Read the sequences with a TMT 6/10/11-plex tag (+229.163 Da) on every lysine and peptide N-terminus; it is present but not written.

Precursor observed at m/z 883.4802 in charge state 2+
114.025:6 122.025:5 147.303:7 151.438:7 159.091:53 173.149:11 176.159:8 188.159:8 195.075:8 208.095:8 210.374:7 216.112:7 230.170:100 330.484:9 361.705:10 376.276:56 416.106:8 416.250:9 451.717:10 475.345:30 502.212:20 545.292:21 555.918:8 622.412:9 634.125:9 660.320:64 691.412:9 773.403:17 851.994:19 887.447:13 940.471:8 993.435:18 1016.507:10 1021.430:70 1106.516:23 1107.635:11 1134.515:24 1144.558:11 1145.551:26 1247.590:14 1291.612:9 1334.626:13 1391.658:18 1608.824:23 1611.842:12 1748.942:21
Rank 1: WEDLNQEFVK [0.99]
Modified residues: only the fixed ones
Error: +0.3 ppm
Intensity explained: 45%
Order not shown by the fragments: Q6-E7
Ion assignments: 159.091 (immonium W), 230.170 (intact tag), 376.276 (y1), 416.250 (b1), 475.345 (y2), 545.292 (b2), 622.412 (y3), 660.320 (b3), 773.403 (b4), 887.447 (b5), 1144.558 (b7), 1291.612 (b8)

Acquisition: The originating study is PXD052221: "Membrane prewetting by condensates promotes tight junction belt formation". The sample material stems from Canis lupus familiaris. Sample conditions: strain: MDCK-II. Digested with trypsin. Data acquired on Orbitrap Fusion Lumos.